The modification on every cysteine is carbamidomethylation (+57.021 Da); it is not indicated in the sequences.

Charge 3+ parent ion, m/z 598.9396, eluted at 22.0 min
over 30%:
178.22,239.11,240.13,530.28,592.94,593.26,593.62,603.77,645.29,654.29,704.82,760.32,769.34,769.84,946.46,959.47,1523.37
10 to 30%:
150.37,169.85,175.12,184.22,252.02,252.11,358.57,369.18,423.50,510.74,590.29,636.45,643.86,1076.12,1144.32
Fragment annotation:
175.12,y1
240.13,b2-H2O
369.18,b3-H2O
510.74,y8²⁺
530.28,y4
592.94,precursor-H2O³⁺
593.26,precursor-NH3³⁺
603.77,y10²⁺
645.29,y11-H2O²⁺
654.29,y11²⁺
704.82,y12²⁺
769.34,y13²⁺
769.84,y13²⁺ isotope
Peptide call: EKETTGESCKDHFAR (near certain, 99%)
Modified residues: only the fixed ones | Molecular formula: C73H115N23O28S | Precursor error: -1.8 ppm | Bonds covered: 7 of 14 | Protein: Hyccin (HYCC1, Q9BYI3) | Location: 393-407 | Species: Homo sapiens | Observed mass: 1793.797 Da | Residues the ladder does not order: E1-K2, G6-E7, S8-D11, H12-A14

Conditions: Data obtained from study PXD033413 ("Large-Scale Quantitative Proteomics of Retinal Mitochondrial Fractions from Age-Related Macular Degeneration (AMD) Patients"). Taxonomy: Homo sapiens. Experimental condition: material: retinal pigment epithelium, organelle-enriched fraction; clinical group: early AMD (Minnesota Grading System stage 2). Enzyme used for proteolysis: trypsin. Instrument | Orbitrap Fusion Lumos.